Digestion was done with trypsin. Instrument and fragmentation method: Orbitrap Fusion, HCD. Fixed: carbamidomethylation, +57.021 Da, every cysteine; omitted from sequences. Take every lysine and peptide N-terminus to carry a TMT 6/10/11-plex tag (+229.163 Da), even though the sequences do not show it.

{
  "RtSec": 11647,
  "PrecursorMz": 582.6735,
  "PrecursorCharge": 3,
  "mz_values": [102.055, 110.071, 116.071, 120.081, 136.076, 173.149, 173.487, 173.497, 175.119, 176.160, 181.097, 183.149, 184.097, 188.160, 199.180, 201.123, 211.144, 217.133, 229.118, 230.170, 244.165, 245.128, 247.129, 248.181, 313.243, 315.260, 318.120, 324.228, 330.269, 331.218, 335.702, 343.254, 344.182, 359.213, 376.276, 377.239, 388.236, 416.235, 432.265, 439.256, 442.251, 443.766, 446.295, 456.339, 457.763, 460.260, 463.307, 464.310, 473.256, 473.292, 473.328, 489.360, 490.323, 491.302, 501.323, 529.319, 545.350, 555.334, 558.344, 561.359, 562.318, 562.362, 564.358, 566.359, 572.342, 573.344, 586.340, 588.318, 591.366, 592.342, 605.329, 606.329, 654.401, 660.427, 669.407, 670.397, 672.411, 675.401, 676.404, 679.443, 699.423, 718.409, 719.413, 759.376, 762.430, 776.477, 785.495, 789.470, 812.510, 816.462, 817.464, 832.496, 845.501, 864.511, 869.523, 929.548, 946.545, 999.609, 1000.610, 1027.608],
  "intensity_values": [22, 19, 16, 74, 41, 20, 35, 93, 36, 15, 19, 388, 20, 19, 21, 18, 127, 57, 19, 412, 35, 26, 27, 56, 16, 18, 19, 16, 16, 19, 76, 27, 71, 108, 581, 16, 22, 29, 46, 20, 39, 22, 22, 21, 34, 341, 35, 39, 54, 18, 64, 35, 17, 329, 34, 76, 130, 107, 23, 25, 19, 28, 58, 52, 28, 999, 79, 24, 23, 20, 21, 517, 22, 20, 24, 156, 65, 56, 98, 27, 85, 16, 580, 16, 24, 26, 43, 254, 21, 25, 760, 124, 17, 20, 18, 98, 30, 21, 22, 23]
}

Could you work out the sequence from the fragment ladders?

The neutral mass calculated from the precursor m/z 582.6735 and charge 3+ is 1744.999 Da.

y series | from C-terminus | start H2O + H+ (19.018):
y1 376.276: +357.258 = K(+229.16)
y2 491.302: +115.026 = D
y3 606.329: +115.027 = D
y4 719.413: +113.084 = L/I
y5 832.496: +113.083 = L/I
y6 929.548: +97.052 = P
Final y -> MH+: 816.46 = unidentified residues

b series, read from the N-terminus, beginning at a proton (1.007):
b1 359.213: +358.206 = E with the terminal +229.16
b2 460.260: +101.047 = T
b3 573.344: +113.084 = L/I
b4 670.397: +97.053 = P
b5 817.464: +147.067 = F
b7 1027.608: +210.144 = a gap that may be L/I + P (this step gives no order)

So the match is ETLPFPIIDDK, and its mass works out to 1745.002 Da. Note that the steps do not separate L from I.

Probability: 99%
Marked peaks:
102.055  immonium E
120.081  immonium F
183.149  LP-CO internal
201.123  ID-CO internal
211.144  LP internal
217.133  PF-CO internal
229.118  ID internal
230.170  cleaved tag
245.128  PF internal
324.228  PII internal
331.218  a1
359.213  b1
376.276  y1
432.265  a2
439.256  PIID internal
442.251  b2-H2O
460.260  b2
473.292  y2-H2O
491.302  y2
545.350  a3
555.334  b3-H2O
573.344  b3
588.318  y3-H2O
606.329  y3
670.397  b4
719.413  y4
789.470  a5
817.464  b5
832.496  y5
929.548  y6
999.609  a7
1000.610  a7 isotope
1027.608  b7